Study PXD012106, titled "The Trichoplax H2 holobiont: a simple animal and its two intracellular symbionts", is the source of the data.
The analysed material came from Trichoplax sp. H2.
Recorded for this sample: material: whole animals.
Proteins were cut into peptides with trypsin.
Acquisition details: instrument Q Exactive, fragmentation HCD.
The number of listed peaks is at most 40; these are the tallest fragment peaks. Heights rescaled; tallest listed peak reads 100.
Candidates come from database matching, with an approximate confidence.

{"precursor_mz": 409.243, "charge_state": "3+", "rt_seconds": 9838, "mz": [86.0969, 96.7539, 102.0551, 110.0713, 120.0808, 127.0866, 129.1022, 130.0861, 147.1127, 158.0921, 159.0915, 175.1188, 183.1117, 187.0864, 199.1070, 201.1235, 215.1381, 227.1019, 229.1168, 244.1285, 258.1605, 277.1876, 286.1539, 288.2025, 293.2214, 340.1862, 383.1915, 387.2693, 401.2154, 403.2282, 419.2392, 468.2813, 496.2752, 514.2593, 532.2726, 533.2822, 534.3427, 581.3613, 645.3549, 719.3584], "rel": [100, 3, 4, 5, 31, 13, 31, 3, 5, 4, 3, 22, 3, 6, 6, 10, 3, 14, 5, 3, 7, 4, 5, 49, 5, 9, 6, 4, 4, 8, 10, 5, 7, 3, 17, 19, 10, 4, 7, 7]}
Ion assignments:
- 86.0969: L/I immonium
- 102.0551: E immonium
- 158.0921: y1-NH3+
- 175.1188: y1+
- 199.1070: internal PE-CO
- 201.1235: internal DL-CO
- 227.1019: internal PE
- 229.1168: internal DL
- 288.2025: y2+
- 340.1862: internal PEI
- 403.2282: y3+
- 468.2813: b4+
- 514.2593: y4-H2O+
- 532.2726: y4+
- 581.3613: b5+
- 645.3549: y5+
Peptide: LKPEILEDLR (0.99)
Modifications: none
Calculated monoisotopic mass: 1224.7078 Da
Bond coverage: 6 of 9
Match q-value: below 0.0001
Observed mass: 1224.707 Da